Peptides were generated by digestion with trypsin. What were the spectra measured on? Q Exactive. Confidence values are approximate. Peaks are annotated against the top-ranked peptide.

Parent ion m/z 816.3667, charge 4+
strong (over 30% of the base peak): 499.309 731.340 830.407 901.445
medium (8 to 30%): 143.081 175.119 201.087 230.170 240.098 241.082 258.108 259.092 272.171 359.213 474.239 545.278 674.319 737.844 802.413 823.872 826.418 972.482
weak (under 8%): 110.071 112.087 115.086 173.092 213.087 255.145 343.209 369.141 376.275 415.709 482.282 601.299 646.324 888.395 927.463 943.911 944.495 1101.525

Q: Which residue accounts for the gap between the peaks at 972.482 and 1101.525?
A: Delta = 129.043; match: glutamate (E) (residue mass 129.043).

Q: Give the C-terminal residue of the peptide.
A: Arginine, symbol R.

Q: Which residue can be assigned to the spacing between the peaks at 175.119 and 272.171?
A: Gap: 97.052 | Match: proline (P) | Residue mass: 97.053

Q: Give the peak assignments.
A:
- y1+ +R, 175.119
- y2+ +P, 272.171
- y4+ +AR, 499.309
- y9+, 944.495
- y11++ +QE, 601.299
- y14++ +SGE, 737.844
- y16++ +GD, 823.872
- y17++ +E, 888.395
- b1+ +[+229.1629]-E, 359.213
- b2+ +D, 474.239
- b3+ +A, 545.278
- b4+ +E, 674.319
- b5+ +G, 731.340
- b6+ +V, 830.407
- b7+ +A, 901.445
- b8+ +A, 972.482
- b9+ +E, 1101.525
- y2-NH3+, 255.145
- y4-NH3+, 482.282
- y8-NH3+, 826.418
- y9-NH3+, 927.463
- y18-NH3++, 943.911
- a4+, 646.324
- a6+, 802.413
- internal AA-CO, 115.086
- internal AA, 143.081
- internal AT, 173.092
- internal AE, 201.087
- internal EQ-H2O, 240.098
- internal EE-H2O, 241.082
- internal EQ, 258.108
- internal EE, 259.092
- imm. R-NH3, 112.087
- intact tag, 230.170

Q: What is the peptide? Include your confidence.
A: [+229.1629]-EDAEGVAAEEEQEGDSGEQETGATDARPR 0.99

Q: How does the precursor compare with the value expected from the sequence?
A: The m/z should be 816.3659 in theory, so the error is +1.0 ppm.

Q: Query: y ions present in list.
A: y1, y2, y4, y9, y11, y14, y16 and y17.